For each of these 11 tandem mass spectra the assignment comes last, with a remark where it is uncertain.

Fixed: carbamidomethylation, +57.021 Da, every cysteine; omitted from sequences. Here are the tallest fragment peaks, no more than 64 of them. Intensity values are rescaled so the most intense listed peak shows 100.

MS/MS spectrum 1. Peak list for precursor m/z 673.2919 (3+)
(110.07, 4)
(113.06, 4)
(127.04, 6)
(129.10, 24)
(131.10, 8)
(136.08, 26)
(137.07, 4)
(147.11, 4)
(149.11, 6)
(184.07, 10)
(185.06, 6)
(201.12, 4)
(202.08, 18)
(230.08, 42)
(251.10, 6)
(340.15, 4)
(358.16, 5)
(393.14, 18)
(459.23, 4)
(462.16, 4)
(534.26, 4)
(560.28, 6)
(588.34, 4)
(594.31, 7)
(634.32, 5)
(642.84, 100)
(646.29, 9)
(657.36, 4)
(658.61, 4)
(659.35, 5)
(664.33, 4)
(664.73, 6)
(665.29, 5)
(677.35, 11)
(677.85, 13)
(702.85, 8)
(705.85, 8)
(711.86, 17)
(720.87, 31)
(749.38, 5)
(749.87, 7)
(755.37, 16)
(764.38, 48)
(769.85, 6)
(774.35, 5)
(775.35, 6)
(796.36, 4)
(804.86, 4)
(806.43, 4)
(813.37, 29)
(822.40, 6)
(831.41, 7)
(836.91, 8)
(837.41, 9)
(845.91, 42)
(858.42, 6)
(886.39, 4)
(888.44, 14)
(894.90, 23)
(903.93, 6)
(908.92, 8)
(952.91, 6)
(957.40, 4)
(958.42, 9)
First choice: unknown

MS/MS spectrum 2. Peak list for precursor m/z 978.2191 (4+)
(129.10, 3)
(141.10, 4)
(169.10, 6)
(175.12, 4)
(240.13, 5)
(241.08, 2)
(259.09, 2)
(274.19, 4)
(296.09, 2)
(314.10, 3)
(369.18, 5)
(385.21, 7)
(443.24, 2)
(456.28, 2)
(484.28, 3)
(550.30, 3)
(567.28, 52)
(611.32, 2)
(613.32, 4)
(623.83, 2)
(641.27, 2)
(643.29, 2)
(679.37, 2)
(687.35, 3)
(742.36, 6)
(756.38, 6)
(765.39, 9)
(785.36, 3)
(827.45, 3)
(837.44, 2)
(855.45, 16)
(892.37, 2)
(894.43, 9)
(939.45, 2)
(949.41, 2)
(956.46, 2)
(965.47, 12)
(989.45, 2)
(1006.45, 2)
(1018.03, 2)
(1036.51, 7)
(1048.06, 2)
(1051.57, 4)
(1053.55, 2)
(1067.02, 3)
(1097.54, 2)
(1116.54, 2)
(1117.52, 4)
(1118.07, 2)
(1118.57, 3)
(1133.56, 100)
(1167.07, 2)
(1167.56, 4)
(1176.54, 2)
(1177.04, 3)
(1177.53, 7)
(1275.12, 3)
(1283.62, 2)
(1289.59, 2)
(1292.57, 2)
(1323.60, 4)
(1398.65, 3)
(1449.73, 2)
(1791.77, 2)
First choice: VGVEVEELPVSES(+79.97)LKVGSVDAEEDSIPAAESQFEVR 40%; or VGVEVEELPVS(+79.97)ESLKVGSVDAEEDSIPAAESQFEVR 35%; or VGVEVEELPVSESLKVGS(+79.97)VDAEEDSIPAAESQFEVR 25%
These differ only in where the modification sits.
Ions assigned (top candidate): 1133.56 -> y10, 567.28 -> y10^2, 855.45 -> b8, 965.47 -> y8, 765.39 -> y6, 894.43 -> y7, 1036.51 -> y9, 385.21 -> b4, 169.10 -> internal PA, 742.36 -> b7, 240.13 -> internal PAA, 369.18 -> internal PAAE, 1323.60 -> b25-18^2, 274.19 -> y2, 175.12 -> y1, 1167.56 -> b22^2 13C, 141.10 -> internal PA-28, 1051.57 -> b10, 613.32 -> b6, 550.30 -> y4, 1067.02 -> b20^2, 484.28 -> b5, 129.10 -> a2, 1118.57 -> b22-98^2 13C, 827.45 -> a8, 1283.62 -> b25-98^2, 1116.54 -> y10-17, 259.09 -> internal EE, 623.83 -> y11^2, 1167.07 -> b22^2, 241.08 -> internal EE-18, 1118.07 -> b22-98^2, 837.44 -> b8-18, 1018.03 -> b20-98^2, 1053.55 -> b21-98^2, 456.28 -> a5

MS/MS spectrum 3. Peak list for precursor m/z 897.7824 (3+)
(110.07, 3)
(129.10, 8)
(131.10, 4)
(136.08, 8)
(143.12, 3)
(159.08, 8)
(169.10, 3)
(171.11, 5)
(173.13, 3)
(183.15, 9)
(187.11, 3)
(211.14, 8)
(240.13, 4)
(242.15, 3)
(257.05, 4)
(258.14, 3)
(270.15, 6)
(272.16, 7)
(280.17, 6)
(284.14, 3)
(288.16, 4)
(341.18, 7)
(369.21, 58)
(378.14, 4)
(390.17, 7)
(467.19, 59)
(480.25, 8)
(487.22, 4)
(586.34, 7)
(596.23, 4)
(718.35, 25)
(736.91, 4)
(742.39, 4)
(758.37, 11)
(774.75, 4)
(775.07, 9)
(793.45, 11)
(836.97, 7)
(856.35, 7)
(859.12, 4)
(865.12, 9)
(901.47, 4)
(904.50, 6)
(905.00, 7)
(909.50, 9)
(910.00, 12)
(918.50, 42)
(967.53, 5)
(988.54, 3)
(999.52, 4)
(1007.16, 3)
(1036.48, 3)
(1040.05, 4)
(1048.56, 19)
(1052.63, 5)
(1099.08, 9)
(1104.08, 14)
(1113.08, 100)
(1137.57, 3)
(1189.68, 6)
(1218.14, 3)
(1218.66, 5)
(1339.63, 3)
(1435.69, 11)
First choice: no reliable match

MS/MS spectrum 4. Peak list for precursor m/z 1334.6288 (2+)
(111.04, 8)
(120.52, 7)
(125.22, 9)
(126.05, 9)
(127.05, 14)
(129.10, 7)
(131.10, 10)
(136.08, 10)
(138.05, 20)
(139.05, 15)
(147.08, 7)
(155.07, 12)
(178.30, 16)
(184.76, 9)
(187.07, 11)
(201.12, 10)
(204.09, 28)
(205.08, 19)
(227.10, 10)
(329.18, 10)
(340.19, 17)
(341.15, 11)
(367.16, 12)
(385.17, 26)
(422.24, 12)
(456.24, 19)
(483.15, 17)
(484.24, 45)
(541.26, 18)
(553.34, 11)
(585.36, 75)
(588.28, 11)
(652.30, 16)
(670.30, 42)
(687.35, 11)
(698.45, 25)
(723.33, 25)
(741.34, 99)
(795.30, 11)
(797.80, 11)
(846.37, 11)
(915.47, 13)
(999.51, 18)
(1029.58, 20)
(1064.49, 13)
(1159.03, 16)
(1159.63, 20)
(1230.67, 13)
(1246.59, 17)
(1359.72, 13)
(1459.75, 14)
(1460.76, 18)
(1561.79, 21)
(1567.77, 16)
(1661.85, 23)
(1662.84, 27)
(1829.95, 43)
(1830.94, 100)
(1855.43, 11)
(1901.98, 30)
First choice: unidentified

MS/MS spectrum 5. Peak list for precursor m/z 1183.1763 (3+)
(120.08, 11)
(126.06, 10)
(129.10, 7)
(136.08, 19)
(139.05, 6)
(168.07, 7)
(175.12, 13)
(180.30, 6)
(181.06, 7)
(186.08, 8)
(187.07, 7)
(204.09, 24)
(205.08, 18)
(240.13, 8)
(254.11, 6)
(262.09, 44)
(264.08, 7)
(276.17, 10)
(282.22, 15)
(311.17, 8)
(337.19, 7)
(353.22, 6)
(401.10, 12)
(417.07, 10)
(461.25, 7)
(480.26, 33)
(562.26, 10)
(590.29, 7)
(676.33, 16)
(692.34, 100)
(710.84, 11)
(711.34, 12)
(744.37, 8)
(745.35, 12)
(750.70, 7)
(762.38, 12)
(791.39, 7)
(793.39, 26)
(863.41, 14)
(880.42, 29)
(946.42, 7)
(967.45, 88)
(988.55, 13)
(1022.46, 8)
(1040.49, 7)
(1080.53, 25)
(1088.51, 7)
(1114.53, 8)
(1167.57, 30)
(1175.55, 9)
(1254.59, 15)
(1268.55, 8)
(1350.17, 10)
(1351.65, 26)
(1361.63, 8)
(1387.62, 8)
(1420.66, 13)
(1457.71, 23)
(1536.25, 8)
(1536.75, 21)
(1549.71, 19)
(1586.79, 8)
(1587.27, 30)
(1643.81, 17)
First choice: VYGQNSLGGYNDFEDQLES(+79.97)PSSLSSTPDGFTR 99%
Ions assigned: 692.34 -> y6, 967.45 -> y9, 480.26 -> y4, 1167.57 -> y11, 880.42 -> y8, 793.39 -> y7, 1351.65 -> y13, 1080.53 -> y10, 136.08 -> immonium Y, 1549.71 -> y15-98, 676.33 -> y13^2, 1254.59 -> y12, 1420.66 -> y14-98, 175.12 -> y1, 762.38 -> b7, 711.34 -> y14-98^2 13C, 745.35 -> b7-17, 120.08 -> immonium F, 710.84 -> y14-98^2, 276.17 -> y2, 562.26 -> b5, 744.37 -> b7-18, 1268.55 -> b12, 1022.46 -> b10-17

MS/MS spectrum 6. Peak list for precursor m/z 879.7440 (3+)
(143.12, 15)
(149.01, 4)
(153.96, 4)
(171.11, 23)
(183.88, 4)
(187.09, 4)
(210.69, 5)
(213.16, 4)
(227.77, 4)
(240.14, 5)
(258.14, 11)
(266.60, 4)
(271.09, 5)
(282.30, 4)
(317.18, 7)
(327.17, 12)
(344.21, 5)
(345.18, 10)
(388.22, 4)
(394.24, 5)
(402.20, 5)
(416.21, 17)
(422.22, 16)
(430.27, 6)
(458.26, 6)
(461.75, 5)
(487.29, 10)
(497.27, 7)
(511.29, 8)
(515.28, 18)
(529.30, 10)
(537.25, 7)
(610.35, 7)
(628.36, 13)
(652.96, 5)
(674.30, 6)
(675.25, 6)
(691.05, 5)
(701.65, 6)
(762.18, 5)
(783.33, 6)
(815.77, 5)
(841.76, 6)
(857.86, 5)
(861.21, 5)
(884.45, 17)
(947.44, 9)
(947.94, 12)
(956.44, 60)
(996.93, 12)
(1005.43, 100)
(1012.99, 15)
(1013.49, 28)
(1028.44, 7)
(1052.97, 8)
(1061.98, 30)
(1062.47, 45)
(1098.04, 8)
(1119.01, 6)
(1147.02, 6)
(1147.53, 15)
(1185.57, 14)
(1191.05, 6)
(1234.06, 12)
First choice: not identified

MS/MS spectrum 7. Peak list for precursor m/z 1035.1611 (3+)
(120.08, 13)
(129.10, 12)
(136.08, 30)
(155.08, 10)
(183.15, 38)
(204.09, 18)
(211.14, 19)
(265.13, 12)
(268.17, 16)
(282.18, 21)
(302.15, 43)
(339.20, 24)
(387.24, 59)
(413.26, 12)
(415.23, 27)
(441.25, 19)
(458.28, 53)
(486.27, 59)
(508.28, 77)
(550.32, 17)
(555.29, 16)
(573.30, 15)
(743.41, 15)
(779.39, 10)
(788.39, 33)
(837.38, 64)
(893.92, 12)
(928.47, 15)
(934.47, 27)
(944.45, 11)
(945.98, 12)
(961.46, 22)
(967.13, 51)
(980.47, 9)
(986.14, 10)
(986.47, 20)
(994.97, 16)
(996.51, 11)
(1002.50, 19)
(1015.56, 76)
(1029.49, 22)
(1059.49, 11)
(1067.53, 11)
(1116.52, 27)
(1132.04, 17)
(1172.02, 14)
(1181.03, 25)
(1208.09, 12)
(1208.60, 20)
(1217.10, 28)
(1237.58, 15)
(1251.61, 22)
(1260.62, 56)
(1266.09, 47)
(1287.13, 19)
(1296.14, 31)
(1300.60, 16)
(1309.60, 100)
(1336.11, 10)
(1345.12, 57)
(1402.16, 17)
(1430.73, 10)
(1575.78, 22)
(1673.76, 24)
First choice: FGPLASGLENETTLPSYGSS(+79.97)PPRDKTSSK 70%; or FGPLASGLENETTLPSYGS(+79.97)SPPRDKTSSK 15%; or FGPLASGLENETTLPS(+79.97)YGSSPPRDKTSSK 10%
These differ only in where the modification sits.
Ions assigned (top candidate): 1309.60 -> y24^2, 508.28 -> y9^2, 1015.56 -> y9, 837.38 -> y15^2, 387.24 -> a4, 486.27 -> b5, 1345.12 -> y25^2, 1260.62 -> y24-98^2, 458.28 -> a5, 967.13 -> y27^3, 1266.09 -> y23^2, 302.15 -> b3, 183.15 -> internal PL-28, 788.39 -> y15-98^2, 1296.14 -> y25-98^2, 136.08 -> immonium Y, 1217.10 -> y23-98^2, 1116.52 -> y20^2, 415.23 -> b4, 1181.03 -> y21^2, 1673.76 -> y15, 339.20 -> internal GPLA, 1575.78 -> y15-98, 1029.49 -> prec-17^3, 282.18 -> internal PLA, 986.47 -> y28^3 13C, 1002.50 -> prec-98^3, 211.14 -> internal PL, 1132.04 -> y21-98^2, 550.32 -> y5, 555.29 -> b6-18, 268.17 -> internal GPL, 1300.60 -> b13-17, 994.97 -> y18^2, 573.30 -> b6, 1237.58 -> y22^2, 743.41 -> b8, 1172.02 -> y21-18^2, 120.08 -> immonium F, 893.92 -> y16^2, 945.98 -> y18-98^2, 129.10 -> y1-18, 1067.53 -> y20-98^2, 1059.49 -> y19^2, 944.45 -> y17^2, 1336.11 -> y25-18^2, 986.14 -> y28^3, 155.08 -> internal GP, 1430.73 -> b14

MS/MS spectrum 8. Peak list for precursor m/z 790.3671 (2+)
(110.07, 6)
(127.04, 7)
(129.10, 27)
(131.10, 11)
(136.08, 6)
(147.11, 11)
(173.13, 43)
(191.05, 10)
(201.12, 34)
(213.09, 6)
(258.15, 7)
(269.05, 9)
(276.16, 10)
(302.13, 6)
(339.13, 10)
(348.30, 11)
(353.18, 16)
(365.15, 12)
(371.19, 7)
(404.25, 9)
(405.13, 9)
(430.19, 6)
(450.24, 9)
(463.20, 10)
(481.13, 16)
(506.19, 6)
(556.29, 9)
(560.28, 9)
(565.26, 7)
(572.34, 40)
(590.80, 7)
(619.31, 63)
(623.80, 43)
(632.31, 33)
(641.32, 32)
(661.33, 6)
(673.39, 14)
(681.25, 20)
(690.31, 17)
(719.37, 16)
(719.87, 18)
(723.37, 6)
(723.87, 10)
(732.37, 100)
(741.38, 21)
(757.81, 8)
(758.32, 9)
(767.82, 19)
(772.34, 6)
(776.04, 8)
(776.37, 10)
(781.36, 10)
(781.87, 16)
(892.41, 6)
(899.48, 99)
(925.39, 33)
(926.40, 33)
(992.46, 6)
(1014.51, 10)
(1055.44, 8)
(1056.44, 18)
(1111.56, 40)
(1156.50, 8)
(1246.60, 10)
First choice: TVTS(+79.97)PDPETPAKEK 98%
Ions assigned: 899.48 -> y8, 173.13 -> a2, 572.34 -> y5, 1111.56 -> y10, 201.12 -> b2, 641.32 -> y12-98^2, 129.10 -> y1-18, 741.38 -> prec-98^2, 681.25 -> b6, 690.31 -> y12^2, 481.13 -> internal TS(+79.97)PD, 781.87 -> prec-18^2 13C, 673.39 -> y6, 147.11 -> y1, 276.16 -> y2, 781.36 -> prec-18^2, 1014.51 -> y9, 556.29 -> y10^2, 450.24 -> y8^2, 269.05 -> internal TS(+79.97), 404.25 -> y3, 258.15 -> y2-18, 371.19 -> b4-98, 590.80 -> y11-98^2, 213.09 -> internal PD

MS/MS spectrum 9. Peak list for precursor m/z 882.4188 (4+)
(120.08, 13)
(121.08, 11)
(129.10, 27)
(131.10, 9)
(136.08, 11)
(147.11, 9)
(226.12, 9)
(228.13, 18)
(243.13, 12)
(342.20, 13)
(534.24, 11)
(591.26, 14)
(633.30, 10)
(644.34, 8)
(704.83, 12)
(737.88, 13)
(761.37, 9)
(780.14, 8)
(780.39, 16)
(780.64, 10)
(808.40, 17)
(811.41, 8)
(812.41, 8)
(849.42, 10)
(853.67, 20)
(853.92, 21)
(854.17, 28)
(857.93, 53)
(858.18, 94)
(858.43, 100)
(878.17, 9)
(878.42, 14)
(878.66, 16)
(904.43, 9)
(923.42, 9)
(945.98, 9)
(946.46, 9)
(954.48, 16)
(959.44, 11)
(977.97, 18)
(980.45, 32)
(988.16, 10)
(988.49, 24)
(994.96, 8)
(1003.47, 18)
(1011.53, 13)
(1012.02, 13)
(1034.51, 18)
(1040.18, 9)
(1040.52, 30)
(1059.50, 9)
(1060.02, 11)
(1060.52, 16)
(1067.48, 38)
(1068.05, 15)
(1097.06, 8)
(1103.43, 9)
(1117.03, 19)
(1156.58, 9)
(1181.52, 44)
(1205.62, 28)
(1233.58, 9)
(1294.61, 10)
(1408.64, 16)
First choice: none found

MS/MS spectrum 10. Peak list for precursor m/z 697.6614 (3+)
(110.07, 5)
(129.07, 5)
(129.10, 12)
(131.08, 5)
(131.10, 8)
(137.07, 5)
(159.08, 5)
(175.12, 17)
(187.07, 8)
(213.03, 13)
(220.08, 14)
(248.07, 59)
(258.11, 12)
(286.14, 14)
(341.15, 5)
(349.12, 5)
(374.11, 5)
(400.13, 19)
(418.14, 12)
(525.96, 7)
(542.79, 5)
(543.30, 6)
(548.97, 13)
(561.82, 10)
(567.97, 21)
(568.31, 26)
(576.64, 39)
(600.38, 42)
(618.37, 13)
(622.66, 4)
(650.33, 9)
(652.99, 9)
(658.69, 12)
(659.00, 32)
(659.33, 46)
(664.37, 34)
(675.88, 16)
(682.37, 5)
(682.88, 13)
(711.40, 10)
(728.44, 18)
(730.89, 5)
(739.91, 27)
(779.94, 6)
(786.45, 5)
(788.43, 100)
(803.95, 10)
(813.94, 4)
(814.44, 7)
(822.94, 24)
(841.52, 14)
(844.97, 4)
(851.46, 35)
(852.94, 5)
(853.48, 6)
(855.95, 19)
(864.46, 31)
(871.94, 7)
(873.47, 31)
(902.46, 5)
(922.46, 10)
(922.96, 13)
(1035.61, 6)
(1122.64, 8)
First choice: SCTS(+79.97)PGADISGHLQPSLKR 99%
Ions assigned: 788.43 -> y15^2, 248.07 -> b2, 600.38 -> y5, 873.47 -> y17-98^2, 739.91 -> y14^2, 822.94 -> y16-98^2, 728.44 -> y6, 175.12 -> y1, 675.88 -> y12^2, 841.52 -> y7, 220.08 -> a2, 922.96 -> y17^2 13C, 618.37 -> y11^2, 418.14 -> b4-98, 711.40 -> y13^2, 922.46 -> y17^2, 561.82 -> y10^2, 187.07 -> internal AD, 1122.64 -> y10, 871.94 -> y16^2, 1035.61 -> y9, 159.08 -> internal AD-28, 349.12 -> b3, 129.07 -> internal GA, 341.15 -> internal PGAD, 110.07 -> immonium H

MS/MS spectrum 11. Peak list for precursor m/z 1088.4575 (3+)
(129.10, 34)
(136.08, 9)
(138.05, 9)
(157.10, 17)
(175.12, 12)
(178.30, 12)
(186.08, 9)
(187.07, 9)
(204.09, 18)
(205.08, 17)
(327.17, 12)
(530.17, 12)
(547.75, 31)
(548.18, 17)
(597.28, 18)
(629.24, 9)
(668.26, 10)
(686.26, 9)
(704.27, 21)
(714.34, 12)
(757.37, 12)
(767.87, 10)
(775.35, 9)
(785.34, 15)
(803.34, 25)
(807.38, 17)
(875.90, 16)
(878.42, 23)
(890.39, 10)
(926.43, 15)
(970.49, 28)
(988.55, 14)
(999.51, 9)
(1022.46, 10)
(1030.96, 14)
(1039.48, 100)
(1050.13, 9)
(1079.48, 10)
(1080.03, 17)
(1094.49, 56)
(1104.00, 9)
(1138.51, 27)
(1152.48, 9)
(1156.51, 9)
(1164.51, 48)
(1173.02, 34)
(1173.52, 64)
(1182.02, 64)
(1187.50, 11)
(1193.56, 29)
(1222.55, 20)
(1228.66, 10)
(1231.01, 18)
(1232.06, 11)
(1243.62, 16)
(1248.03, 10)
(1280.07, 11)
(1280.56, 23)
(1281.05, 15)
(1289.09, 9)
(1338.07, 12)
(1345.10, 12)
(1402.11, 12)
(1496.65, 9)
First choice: GVSTDEDVSS(+79.97)EPETSENNLVSEASCAGKER 98%
Ions assigned: 1039.48 -> y19^2, 1182.02 -> y22-98^2, 1094.49 -> y10, 129.10 -> a2, 547.75 -> y10^2, 1193.56 -> y11, 1138.51 -> y21-98^2, 803.34 -> b8, 1280.56 -> y23^2, 878.42 -> y8, 704.27 -> b7, 1231.01 -> y22^2, 597.28 -> y11^2, 807.38 -> y7, 157.10 -> b2, 875.90 -> y16^2, 1281.05 -> y23^2 13C, 926.43 -> y17^2, 785.34 -> b8-18, 1030.96 -> y19-17^2, 327.17 -> b4-18, 1338.07 -> y24^2, 175.12 -> y1, 1187.50 -> y21^2, 767.87 -> y14^2, 686.26 -> b7-18, 1104.00 -> y20^2, 1289.09 -> y24-98^2, 775.35 -> a8

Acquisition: The sample comes from Arabidopsis thaliana. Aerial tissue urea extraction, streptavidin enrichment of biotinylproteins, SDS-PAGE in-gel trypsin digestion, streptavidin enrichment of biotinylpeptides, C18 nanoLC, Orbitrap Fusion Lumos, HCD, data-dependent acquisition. The measurements were made on Orbitrap Fusion Lumos.